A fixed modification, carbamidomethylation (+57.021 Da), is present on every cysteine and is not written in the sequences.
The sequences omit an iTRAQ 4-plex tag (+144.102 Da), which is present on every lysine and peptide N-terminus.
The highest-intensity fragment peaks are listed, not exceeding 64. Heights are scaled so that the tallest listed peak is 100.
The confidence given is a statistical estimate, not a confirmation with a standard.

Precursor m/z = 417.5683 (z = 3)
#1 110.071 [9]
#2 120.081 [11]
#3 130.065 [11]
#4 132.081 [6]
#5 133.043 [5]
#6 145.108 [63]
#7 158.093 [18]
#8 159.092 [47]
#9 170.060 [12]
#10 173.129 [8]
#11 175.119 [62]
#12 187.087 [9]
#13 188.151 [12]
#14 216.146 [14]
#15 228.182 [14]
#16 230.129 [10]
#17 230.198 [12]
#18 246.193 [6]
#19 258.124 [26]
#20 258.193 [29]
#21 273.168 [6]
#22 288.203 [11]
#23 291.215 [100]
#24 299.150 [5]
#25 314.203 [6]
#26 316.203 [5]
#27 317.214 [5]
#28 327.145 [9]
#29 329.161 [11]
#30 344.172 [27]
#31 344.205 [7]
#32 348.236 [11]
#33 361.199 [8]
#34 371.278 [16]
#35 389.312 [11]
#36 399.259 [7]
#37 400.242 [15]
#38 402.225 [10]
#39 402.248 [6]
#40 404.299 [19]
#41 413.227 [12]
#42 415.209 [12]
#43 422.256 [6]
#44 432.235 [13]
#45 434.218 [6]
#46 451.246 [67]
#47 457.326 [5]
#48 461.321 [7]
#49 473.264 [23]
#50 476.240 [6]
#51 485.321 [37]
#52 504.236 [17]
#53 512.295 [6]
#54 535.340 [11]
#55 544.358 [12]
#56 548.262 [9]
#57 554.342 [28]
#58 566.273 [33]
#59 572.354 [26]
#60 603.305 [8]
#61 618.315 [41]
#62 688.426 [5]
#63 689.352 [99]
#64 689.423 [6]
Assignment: LLNSLDCK [90%]
PTMs: only the fixed ones | Molecular formula: C48[13C]6H95N13[15N]2O16S | Calculated monoisotopic mass: 1249.6944 Da | Error: -9.0 ppm | Matched intensity: 38% | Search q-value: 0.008 | From protein: Armadillo repeat-containing protein 12 (Armc12, Q80X86) | Position in protein: 73-80 | Protein's organism: Mus musculus | Measured neutral mass: 1249.683 Da | Order not fixed by the main ion series: none
Annotation: immonium C(cam) = 133.043, intact tag = 145.108, a1 = 230.198, b1 = 258.193, y1 = 291.215, b2 = 371.278, y2-17 = 434.218, y2 = 451.246, a3 = 457.326, b3 = 485.321, a4 = 544.358, y3-18 = 548.262, b4-18 = 554.342, y3 = 566.273, b4 = 572.354

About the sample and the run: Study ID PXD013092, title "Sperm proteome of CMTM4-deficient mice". Sample: Mus musculus. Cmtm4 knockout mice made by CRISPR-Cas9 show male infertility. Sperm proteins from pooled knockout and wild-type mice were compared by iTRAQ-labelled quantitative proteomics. Protein cleavage by trypsin. Analysis was carried out on Q Exactive.